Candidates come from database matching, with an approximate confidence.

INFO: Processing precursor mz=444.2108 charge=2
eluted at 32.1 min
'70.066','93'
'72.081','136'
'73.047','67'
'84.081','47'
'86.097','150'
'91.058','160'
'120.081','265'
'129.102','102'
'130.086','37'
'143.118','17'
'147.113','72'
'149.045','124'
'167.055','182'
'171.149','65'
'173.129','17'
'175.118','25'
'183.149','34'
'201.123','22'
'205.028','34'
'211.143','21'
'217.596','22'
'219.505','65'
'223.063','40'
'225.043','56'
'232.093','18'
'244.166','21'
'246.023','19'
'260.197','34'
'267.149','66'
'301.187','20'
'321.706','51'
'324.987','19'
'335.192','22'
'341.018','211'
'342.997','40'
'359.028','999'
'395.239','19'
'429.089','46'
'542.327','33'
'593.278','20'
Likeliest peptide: FFEETSK
Probability correct: 90%
Modified residues: none; Elemental formula: C41H58N8O14; Calculated monoisotopic mass: 886.4072 Da; Explained intensity: 18%; Bonds covered: 3 of 6; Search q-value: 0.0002; From protein: Protein Shroom2 (Shroom2, A2ALU4); Precursor neutral mass: 886.407 Da
Fragment ions: 84.081 K-NH3 immonium, 120.081 F immonium, 129.102 y1-H2O, 130.086 y1-NH3, 147.113 y1, 267.149 a2, 335.192 y3, 593.278 y5

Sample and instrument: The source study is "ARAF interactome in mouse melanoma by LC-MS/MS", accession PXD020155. Species of origin: Mus musculus. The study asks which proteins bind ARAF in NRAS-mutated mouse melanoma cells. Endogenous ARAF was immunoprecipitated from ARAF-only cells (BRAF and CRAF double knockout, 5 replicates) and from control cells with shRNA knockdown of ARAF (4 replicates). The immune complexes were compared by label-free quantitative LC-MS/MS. Sample details: strain: NRAS-mutated mouse melanoma cells; material: cultured melanoma cells; medium: HAM F-12 with 10% fetal bovine serum; extract: anti-ARAF immunoprecipitation, on-bead tryptic digest. Enzyme: trypsin. Instrument = Q Exactive HF-X; fragmentation = HCD.